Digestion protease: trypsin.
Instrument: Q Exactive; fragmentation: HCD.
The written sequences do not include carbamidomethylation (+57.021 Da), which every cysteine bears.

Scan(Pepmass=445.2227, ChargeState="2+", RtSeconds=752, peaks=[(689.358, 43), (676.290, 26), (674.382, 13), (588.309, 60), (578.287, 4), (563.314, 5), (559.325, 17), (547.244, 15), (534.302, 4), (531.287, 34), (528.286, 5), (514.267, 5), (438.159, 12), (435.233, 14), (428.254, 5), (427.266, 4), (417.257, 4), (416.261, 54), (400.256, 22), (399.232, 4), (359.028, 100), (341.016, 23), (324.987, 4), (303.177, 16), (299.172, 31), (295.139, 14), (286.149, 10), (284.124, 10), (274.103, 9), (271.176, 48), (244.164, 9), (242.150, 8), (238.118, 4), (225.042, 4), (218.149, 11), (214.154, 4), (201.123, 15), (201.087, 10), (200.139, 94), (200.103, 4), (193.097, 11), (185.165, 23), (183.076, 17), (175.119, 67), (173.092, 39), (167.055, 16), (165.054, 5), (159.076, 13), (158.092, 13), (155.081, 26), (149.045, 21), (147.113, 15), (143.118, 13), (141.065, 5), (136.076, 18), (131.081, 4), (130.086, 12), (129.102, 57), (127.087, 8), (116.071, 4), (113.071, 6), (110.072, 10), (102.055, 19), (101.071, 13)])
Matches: {"EATGDLQR": "99%"}
PTMs: none | Monoisotopic mass: 888.4301 Da | Explained intensity: 35% | Bond coverage: 6 of 7 | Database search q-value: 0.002 | Stretches of unproven order: E1-A2
What each peak is:
| m/z | ion |
|---|---|
| 101.071 | Imm-Q |
| 102.055 | a1 |
| 158.092 | y1-NH3 |
| 173.092 | a2 |
| 175.119 | y1 |
| 183.076 | b2-H2O |
| 201.087 | b2 |
| 274.103 | internal TGD |
| 284.124 | b3-H2O |
| 286.149 | y2-NH3 |
| 303.177 | y2 |
| 399.232 | y3-NH3 |
| 416.261 | y3 |
| 514.267 | y4-NH3 |
| 531.287 | y4 |
| 588.309 | y5 |
| 689.358 | y6 |